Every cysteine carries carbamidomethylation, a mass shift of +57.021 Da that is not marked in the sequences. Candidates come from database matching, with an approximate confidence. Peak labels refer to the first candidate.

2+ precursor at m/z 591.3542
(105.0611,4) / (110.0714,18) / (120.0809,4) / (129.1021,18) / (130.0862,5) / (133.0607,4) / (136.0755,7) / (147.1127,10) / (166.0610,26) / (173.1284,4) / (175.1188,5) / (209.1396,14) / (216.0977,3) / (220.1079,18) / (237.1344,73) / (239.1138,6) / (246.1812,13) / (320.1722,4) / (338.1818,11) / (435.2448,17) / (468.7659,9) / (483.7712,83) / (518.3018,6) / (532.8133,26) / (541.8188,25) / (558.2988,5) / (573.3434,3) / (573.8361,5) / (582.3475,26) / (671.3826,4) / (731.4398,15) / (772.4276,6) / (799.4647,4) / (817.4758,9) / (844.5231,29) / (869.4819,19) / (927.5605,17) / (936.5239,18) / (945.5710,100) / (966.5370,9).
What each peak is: 147.1127 y1 | 246.1812 y2 | 731.4398 y6 | 844.5231 y7 | 945.5710 y8 | 541.8188 y9++ | 237.1344 b2 | 338.1818 b3 | 936.5239 b8 | 468.7659 b8++ | 518.3018 b9++ | 129.1021 y1-H2O | 130.0862 y1-NH3 | 927.5605 y8-H2O | 532.8133 y9-H2O++ | 320.1722 b3-H2O | 209.1396 a2 | 582.3475 precursor-H2O++ | 239.1138 int HT | 110.0714 immonium H
Top hit: VHTLTLRDVK
ID confidence: very strong
Modifications: none; Formula: C52H92N16O15; Error: +0.9 ppm; Explained intensity: 65%; Backbone bonds with an ion: 6 of 9; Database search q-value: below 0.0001; From protein: Titin (TTN, Q8WZ42); Location: 13176-13185; Protein's organism: Homo sapiens; Measured neutral mass: 1180.694 Da; Order taken from the database: T5-D8

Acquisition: Organism(s): Homo sapiens. Recorded for this sample: material: right atrium biopsy; clinical group: mitral valve regurgitation; fraction: 6. Protease used: trypsin. Run on Q Exactive, fragmented with HCD.